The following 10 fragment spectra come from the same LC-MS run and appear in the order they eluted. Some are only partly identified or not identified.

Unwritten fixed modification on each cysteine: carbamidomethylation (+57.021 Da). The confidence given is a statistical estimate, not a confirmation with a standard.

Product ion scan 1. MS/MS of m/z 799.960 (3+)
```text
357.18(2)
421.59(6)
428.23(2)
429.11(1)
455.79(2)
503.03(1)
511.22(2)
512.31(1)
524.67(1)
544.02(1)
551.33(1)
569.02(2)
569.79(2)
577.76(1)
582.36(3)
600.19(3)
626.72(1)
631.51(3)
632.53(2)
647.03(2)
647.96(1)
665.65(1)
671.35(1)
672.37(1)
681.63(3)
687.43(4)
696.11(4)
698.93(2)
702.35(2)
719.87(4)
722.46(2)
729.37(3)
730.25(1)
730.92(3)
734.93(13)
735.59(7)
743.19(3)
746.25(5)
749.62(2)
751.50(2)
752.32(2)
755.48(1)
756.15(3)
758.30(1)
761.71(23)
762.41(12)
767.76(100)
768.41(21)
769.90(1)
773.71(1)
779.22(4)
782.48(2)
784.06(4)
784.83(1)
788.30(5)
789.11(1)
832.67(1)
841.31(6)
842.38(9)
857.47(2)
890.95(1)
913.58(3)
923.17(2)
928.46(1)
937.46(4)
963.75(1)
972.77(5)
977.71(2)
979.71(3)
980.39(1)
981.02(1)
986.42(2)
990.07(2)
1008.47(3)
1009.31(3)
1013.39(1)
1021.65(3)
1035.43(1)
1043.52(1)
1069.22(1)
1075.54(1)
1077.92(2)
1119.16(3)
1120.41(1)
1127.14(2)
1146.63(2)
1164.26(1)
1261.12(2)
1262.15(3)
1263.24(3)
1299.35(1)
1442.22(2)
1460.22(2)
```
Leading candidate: S[+79.9663]GSEDEM[+15.9949]KDADES[+79.9663]PGSGDAPLK [55%]; SGS[+79.9663]EDEM[+15.9949]KDADES[+79.9663]PGSGDAPLK [45%]
The peaks do not settle the modification site.
From protein: Calmegin (Clgn, P52194)
Species: Mus musculus
Identified fragments for the leading candidate: 600.19 is y6, 687.43 is y7, 719.87 is y14++, 734.93 is y15-H3PO4++, 767.76 is prec-H3PO4+++, 784.06 is y15++, 841.31 is y9, 972.77 is b19-H3PO4++, 1008.47 is y10

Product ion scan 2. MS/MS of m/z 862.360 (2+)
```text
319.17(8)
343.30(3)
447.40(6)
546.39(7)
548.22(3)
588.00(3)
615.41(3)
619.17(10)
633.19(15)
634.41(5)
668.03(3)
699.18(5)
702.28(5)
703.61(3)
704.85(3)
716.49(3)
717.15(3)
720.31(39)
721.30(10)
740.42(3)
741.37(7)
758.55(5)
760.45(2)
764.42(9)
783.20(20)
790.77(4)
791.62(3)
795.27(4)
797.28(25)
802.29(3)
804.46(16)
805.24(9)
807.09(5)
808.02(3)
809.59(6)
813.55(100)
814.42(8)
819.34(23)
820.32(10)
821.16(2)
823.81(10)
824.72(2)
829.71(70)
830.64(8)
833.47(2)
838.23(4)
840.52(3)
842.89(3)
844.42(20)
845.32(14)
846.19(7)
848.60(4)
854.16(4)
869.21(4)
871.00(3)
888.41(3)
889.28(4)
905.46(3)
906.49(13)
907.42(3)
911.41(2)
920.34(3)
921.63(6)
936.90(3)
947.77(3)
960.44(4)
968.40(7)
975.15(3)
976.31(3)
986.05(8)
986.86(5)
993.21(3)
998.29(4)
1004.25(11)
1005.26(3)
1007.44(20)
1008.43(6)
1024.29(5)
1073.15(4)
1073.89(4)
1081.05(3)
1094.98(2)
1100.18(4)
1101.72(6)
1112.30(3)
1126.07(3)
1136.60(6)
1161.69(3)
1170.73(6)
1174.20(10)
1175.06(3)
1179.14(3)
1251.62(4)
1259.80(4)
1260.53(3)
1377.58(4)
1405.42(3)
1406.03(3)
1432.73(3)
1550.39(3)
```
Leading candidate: GYAT[+79.9663]DESTVSSVQGSR [99%]
Intensity explained: 37%
Cleavages seen: 8 of 15
From protein: RNA-binding protein FXR1 (Fxr1, Q61584)
Species: Mus musculus
Identified fragments: 319.17 is y3, 546.39 is y5, 619.17 is b6-H3PO4, 633.19 is y6, 699.18 is b6-H2O, 702.28 is y7-H2O, 717.15 is b6, 720.31 is y7, 721.30 is y7 13C, 813.55 is prec-H3PO4++, 819.34 is y8, 820.32 is y8 13C, 920.34 is y9, 1004.25 is b9, 1005.26 is b9 13C, 1007.44 is y10, 1008.43 is y10 13C, 1251.62 is y12, 1405.42 is b13

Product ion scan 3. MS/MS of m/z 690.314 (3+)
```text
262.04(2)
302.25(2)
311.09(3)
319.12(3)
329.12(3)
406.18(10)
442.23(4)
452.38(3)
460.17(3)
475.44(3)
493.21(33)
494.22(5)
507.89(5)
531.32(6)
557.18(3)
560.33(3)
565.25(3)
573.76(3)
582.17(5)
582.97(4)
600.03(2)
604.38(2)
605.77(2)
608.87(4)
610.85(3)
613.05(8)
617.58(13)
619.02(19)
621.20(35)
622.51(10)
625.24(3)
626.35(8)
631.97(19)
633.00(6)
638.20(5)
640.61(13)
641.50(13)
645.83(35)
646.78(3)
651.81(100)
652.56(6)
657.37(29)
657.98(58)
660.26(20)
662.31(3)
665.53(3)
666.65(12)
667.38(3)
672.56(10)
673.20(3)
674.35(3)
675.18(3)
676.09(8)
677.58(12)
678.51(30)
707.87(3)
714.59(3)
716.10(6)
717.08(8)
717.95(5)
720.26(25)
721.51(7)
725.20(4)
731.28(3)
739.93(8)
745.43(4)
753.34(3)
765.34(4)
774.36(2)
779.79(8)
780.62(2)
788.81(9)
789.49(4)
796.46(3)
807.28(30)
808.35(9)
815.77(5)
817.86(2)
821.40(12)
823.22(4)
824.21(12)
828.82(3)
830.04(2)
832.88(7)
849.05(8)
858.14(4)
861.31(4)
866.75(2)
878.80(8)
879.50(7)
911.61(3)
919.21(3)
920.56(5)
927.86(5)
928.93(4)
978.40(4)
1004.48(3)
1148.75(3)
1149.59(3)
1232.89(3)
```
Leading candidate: LTGS[+79.9663]TSS[+79.9663]LNKLSVQSSGSR [60%]; LTGS[+79.9663]TS[+79.9663]SLNKLSVQSSGSR [20%]; other [20%]
The peaks do not settle the modification site.
From protein: Exocyst complex component 1 (Exoc1, Q8R3S6)
Species: Mus musculus
Identified fragments for the leading candidate: 262.04 is y2, 319.12 is y3, 406.18 is y4, 442.23 is b5-H3PO4, 493.21 is y5, 494.22 is y5 13C, 619.02 is y17+++, 621.20 is y6, 626.35 is b12-H3PO4++, 631.97 is b11++, 657.98 is prec-H3PO4+++, 666.65 is b12-NH3++ or b12-H2O++, 676.09 is b13-H3PO4++, 720.26 is y7, 739.93 is b14-H3PO4++, 765.34 is y14++, 788.81 is b14++, 807.28 is y8, 808.35 is y8 13C, 815.77 is y15++, 878.80 is y17-H3PO4++, 927.86 is y17++, 978.40 is y18++

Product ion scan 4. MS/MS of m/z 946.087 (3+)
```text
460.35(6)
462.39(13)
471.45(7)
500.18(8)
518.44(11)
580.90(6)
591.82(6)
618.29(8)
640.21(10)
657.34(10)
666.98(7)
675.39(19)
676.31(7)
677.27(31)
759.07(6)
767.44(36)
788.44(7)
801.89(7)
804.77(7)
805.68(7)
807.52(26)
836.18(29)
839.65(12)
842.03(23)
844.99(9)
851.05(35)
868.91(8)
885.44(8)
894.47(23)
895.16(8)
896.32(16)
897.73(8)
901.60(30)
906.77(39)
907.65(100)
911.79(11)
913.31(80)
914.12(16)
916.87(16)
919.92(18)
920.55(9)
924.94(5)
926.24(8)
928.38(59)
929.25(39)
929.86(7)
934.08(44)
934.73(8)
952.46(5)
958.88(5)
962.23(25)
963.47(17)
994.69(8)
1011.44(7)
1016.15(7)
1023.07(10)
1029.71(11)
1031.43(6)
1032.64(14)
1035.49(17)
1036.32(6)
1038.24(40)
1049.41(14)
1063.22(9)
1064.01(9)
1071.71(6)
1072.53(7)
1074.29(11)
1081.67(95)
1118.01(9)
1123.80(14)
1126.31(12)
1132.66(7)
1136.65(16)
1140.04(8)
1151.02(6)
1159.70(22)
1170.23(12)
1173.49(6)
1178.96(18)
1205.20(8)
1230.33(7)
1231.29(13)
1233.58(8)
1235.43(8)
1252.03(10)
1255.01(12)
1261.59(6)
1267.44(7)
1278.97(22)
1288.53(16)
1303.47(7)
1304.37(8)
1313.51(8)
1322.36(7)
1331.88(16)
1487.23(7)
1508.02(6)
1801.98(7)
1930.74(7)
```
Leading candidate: SQSSEGVSSLSSS[+79.9663]PSNSLETQSQSLSR [95%]
Intensity explained: 49%
Cleavages seen: 18 of 26
Identified fragments: 462.39 is y4, 518.44 is y9++, 618.29 is y11++, 657.34 is b7-H2O, 675.39 is b7 or y12++, 677.27 is y6, 767.44 is y14++, 788.44 is y7-NH3, 842.03 is y15-H2O++, 844.99 is b17++, 851.05 is y15++, 885.44 is y16-H2O++, 894.47 is y16++, 901.60 is b18++, 906.77 is y8, 913.31 is prec-H3PO4+++, 916.87 is b19-H3PO4++, 962.23 is b10, 994.69 is y18++, 1032.64 is y20-H3PO4++, 1035.49 is y9, 1036.32 is y9 13C, 1038.24 is y19++, 1049.41 is b11, 1081.67 is y20++, 1123.80 is b22++, 1136.65 is b12, 1159.70 is y22++, 1178.96 is b23-H2O++, 1235.43 is y11, 1267.44 is y24++, 1278.97 is b25-H2O++, 1288.53 is b25++, 1303.47 is b13, 1331.88 is b26++, 1930.74 is b19

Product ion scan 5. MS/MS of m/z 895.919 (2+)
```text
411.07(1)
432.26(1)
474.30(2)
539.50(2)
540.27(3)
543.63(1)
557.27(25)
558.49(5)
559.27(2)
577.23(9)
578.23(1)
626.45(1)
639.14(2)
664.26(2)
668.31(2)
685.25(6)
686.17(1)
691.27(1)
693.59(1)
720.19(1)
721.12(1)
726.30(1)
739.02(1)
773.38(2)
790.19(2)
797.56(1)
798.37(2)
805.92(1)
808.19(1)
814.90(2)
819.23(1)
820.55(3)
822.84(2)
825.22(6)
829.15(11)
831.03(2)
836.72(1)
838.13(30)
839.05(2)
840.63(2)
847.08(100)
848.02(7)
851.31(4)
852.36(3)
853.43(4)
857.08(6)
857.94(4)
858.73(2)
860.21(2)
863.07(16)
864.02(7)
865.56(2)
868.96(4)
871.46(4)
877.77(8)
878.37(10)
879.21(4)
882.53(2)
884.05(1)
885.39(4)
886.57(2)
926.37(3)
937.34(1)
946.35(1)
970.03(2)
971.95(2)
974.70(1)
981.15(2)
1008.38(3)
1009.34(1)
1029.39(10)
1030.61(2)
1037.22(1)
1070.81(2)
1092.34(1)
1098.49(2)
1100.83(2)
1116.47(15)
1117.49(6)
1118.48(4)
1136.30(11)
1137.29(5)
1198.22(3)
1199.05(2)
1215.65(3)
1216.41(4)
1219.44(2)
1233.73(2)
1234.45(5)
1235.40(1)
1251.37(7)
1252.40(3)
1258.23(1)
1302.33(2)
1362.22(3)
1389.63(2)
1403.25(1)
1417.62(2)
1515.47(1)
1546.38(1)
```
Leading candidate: FS[+79.9663]SSSVSGSSLQPALEK [55%]; FSS[+79.9663]SSVSGSSLQPALEK [15%]; FSSS[+79.9663]SVSGSSLQPALEK [10%]; FSSSS[+79.9663]VSGSSLQPALEK [5%]
The peaks do not settle the modification site.
From protein: Acrosomal protein KIAA1210 (Kiaa1210, E9Q0C6)
Species: Mus musculus
Identified fragments for the leading candidate: 540.27 is y5-NH3, 557.27 is y5, 577.23 is b6-H3PO4, 578.23 is b6-H3PO4 13C, 664.26 is b7-H3PO4, 685.25 is y6, 686.17 is y6 13C, 798.37 is y7, 847.08 is prec-H3PO4++, 885.39 is y8, 886.57 is y8 13C, 1008.38 is b11-H3PO4, 1009.34 is b11-H3PO4 13C, 1029.39 is y10, 1098.49 is y11-H2O, 1116.47 is y11, 1117.49 is y11 13C, 1136.30 is b12-H3PO4, 1137.29 is b12-H3PO4 13C, 1215.65 is y12, 1216.41 is b12-H2O, 1234.45 is b12, 1235.40 is b12 13C, 1417.62 is b15-H3PO4

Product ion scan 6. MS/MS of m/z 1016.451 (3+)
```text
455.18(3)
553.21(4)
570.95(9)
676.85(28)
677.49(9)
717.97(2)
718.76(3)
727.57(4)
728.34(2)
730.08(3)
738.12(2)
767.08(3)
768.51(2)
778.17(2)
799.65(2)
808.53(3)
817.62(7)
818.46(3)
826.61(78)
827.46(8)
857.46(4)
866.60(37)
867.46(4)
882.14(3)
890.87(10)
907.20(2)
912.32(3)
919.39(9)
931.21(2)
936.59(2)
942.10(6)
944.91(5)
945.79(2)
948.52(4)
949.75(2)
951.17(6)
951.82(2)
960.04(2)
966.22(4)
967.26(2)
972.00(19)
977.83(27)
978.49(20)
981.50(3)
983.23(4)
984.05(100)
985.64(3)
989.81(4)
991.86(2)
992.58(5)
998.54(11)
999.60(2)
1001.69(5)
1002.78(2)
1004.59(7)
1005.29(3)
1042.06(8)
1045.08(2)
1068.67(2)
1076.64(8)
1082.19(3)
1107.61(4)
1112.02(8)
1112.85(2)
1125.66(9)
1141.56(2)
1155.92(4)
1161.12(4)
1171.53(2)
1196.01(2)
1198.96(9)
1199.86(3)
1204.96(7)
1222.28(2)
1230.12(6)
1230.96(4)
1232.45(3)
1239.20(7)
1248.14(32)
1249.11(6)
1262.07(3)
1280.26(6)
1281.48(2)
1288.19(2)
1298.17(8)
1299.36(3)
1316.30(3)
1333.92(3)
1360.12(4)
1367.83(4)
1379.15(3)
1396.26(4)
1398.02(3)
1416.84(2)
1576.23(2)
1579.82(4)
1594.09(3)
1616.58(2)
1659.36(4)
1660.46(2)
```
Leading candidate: TNS[+79.9663]GISSASGGSTEPTT[+79.9663]PDSERPAQALLR [55%]; TNS[+79.9663]GISSASGGST[+79.9663]EPTTPDSERPAQALLR [10%]; TNS[+79.9663]GISSASGGS[+79.9663]TEPTTPDSERPAQALLR [5%]; TNS[+79.9663]GISSAS[+79.9663]GGSTEPTTPDSERPAQALLR [5%]; other [25%]
The peaks do not settle the modification site.
Identified fragments for the leading candidate: 553.21 is b5, 570.95 is y10++, 676.85 is y12++, 768.51 is y7, 826.61 is y24-H2O+++, 866.60 is y15++, 882.14 is y16-H3PO4++, 984.05 is prec-H3PO4+++, 1004.59 is y19-H3PO4++, 1076.64 is y21-H3PO4++, 1082.19 is y20++, 1112.02 is y22-H3PO4++, 1125.66 is y21++, 1161.12 is y22++, 1198.96 is y24-H3PO4++, 1248.14 is y24++, 1367.83 is y27-H3PO4++

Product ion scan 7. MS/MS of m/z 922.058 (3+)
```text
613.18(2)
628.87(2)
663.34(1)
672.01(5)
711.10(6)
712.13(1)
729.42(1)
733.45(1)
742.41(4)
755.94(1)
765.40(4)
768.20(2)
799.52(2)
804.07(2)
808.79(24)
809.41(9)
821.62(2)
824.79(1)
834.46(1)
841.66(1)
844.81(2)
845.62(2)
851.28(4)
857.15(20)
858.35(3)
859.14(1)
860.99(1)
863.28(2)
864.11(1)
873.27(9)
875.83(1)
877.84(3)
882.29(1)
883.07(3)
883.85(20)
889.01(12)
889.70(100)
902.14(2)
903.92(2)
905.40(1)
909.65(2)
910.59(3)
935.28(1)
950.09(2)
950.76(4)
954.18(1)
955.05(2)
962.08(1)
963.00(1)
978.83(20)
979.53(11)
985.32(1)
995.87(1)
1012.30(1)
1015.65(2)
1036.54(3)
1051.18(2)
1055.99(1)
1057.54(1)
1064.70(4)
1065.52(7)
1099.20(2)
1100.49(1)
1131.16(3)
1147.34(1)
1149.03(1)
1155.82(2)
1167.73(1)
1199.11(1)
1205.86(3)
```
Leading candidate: MGS[+79.9663]GGS[+79.9663]GDGPSVSWSQQTRPAAAVTGR [85%]; other [15%]
Intensity explained: 51%
Cleavages seen: 5 of 26
From protein: Centrosomal protein CCDC61 (Ccdc61, Q3UJV1)
Species: Mus musculus
Identified fragments: 672.01 is y13++, 711.10 is b8-H3PO4, 712.13 is b8-H3PO4 13C, 742.41 is y8, 799.52 is y15-H2O++, 808.79 is y15++, 809.41 is b8, 889.70 is prec-H3PO4+++, 978.83 is y19++, 1064.70 is y21++, 1099.20 is y22-H3PO4++

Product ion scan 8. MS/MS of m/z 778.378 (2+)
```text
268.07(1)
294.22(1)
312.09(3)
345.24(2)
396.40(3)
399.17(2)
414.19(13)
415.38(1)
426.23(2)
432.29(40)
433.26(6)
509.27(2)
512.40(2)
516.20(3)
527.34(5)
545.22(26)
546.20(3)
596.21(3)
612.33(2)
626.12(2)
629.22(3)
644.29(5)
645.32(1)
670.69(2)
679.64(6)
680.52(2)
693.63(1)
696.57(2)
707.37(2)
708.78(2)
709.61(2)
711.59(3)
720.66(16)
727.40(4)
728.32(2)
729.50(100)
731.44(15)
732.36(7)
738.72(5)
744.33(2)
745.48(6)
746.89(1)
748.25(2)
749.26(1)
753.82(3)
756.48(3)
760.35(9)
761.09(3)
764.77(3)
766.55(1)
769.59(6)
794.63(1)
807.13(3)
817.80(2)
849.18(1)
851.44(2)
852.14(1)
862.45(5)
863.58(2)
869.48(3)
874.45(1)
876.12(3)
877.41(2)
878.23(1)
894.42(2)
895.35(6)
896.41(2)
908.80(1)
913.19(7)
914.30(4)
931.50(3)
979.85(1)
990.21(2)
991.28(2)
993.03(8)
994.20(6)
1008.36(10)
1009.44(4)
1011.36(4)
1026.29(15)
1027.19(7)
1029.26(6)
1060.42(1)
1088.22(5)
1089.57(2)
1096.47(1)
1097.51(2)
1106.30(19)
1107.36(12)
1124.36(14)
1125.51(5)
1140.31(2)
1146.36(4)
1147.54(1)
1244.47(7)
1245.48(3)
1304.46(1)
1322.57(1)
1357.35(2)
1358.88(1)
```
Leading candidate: TPLSQS[+79.9663]MSVLPTSK [95%]
Intensity explained: 63%
Cleavages seen: 8 of 13
From protein: Rab11 family-interacting protein 1 (Rab11fip1, Q9D620)
Species: Mus musculus
Identified fragments: 312.09 is b3, 399.17 is b4, 414.19 is y4-H2O, 415.38 is y4-H2O 13C, 432.29 is y4, 433.26 is y4 13C, 509.27 is b5-H2O, 545.22 is y5, 546.20 is y5 13C, 596.21 is b6-H3PO4, 644.29 is y6, 645.32 is y6 13C, 727.40 is b7-H3PO4, 728.32 is b7-H3PO4 13C, 729.50 is prec-H3PO4++, 731.44 is y7, 732.36 is y7 13C, 807.13 is b7-H2O, 862.45 is y8, 863.58 is y8 13C, 895.35 is b8-NH3, 896.41 is b8-NH3 13C, 913.19 is b9-H3PO4, 914.30 is b9-H3PO4 13C, 931.50 is y9-H3PO4, 1026.29 is b10-H3PO4, 1027.19 is b10-H3PO4 13C, 1029.26 is y9, 1106.30 is b10-H2O, 1124.36 is b10, 1125.51 is b10 13C, 1146.36 is y11-H3PO4, 1147.54 is y11-H3PO4 13C, 1244.47 is y11, 1245.48 is y11 13C

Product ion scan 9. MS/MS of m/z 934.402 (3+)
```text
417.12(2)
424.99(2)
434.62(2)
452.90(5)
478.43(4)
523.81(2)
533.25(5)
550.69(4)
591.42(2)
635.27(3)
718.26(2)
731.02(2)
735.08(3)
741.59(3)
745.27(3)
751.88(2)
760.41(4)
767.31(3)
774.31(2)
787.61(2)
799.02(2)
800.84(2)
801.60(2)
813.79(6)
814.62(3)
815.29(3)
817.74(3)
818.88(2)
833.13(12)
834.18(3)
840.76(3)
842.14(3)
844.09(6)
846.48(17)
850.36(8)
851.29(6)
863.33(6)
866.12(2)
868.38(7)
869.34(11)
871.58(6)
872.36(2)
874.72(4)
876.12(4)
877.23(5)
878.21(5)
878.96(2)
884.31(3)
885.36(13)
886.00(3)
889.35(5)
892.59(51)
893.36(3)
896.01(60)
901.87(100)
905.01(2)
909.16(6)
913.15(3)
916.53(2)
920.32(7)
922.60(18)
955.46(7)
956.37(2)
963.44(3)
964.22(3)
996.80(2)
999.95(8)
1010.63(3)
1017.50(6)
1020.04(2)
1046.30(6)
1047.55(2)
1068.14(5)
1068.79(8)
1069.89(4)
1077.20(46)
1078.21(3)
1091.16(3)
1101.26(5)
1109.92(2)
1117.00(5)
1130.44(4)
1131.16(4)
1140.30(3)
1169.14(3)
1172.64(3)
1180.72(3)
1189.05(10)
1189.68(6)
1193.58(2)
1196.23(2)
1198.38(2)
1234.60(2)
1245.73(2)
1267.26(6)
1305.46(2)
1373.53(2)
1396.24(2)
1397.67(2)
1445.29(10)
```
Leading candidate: S[+79.9663]PCGS[+79.9663]PGQSPPTGYSILSPAHFSGPR [55%]; S[+79.9663]PCGSPGQS[+79.9663]PPTGYSILSPAHFSGPR [30%]; other [15%]
The peaks do not settle the modification site.
From protein: Hdc homolog, cell cycle regulator (Heca, Q3V1N5)
Species: Mus musculus
Identified fragments for the leading candidate: 424.99 is b3, 833.13 is b8-H3PO4, 834.18 is b8-H3PO4 13C, 846.48 is y24+++, 850.36 is y8-H2O, 851.29 is y8-H2O 13C, 868.38 is y8, 892.59 is y17++, 901.87 is prec-H3PO4+++, 920.32 is b9-H3PO4, 955.46 is y9, 956.37 is y9 13C, 1077.20 is y21++, 1189.05 is y23++

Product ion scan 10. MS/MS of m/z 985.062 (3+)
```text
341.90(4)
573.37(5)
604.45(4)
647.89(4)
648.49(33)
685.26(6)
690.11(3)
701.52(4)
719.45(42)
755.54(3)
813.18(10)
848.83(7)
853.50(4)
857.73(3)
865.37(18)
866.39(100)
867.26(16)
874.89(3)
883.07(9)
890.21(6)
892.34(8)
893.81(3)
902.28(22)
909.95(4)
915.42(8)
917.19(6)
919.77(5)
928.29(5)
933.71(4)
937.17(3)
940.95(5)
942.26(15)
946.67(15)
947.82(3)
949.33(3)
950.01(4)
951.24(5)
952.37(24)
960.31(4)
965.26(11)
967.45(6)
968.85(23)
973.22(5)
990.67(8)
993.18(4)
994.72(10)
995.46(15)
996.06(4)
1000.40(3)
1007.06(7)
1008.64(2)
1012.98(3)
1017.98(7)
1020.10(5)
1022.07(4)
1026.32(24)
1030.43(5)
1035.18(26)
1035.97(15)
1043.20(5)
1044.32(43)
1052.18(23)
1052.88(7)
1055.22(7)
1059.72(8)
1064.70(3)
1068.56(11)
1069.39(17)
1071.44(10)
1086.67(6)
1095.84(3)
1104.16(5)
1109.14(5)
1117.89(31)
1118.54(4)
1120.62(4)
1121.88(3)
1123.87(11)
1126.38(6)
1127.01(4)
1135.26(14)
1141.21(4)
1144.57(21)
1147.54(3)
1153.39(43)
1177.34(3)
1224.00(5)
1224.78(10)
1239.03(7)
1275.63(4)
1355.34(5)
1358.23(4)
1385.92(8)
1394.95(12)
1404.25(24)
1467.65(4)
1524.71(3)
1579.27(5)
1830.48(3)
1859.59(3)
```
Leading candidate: S[+79.9663]EDDSAKFDS[+79.9663]NEEDTASVFAPSFGLK [60%]; SEDDS[+79.9663]AKFDS[+79.9663]NEEDTASVFAPSFGLK [30%]
The peaks do not settle the modification site.
From protein: DNA topoisomerase 2-beta (Top2b, Q64511)
Species: Mus musculus
Identified fragments for the leading candidate: 648.49 is y6, 685.26 is b6, 719.45 is y7, 813.18 is b7, 865.37 is b14++, 866.39 is y8, 867.26 is y8 13C, 902.28 is b16-H3PO4++, 942.26 is b8-H2O or b16-H2O++, 951.24 is b16++, 952.37 is prec-H3PO4+++, 960.31 is b8, 965.26 is y9, 994.72 is b17++, 1022.07 is y19-H3PO4++, 1044.32 is b18++, 1069.39 is b19-H3PO4++, 1071.44 is y19++, 1117.89 is b19++, 1123.87 is y11, 1135.26 is y20++, 1153.39 is b20++, 1224.78 is y12, 1355.34 is b25-H3PO4++, 1394.95 is b25-H2O++, 1404.25 is b25++, 1830.48 is b15

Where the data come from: The sample originates from Mus musculus. Sample details: run type: fraction series; material: testis; extract: phosphopeptides, SCX-IMAC enrichment; fraction: 4. Peptides were produced with trypsin as the protease. Instrument used: LTQ Orbitrap. Fragmentation used: CID. MS2 resolution: low (0.5 m/z tolerance).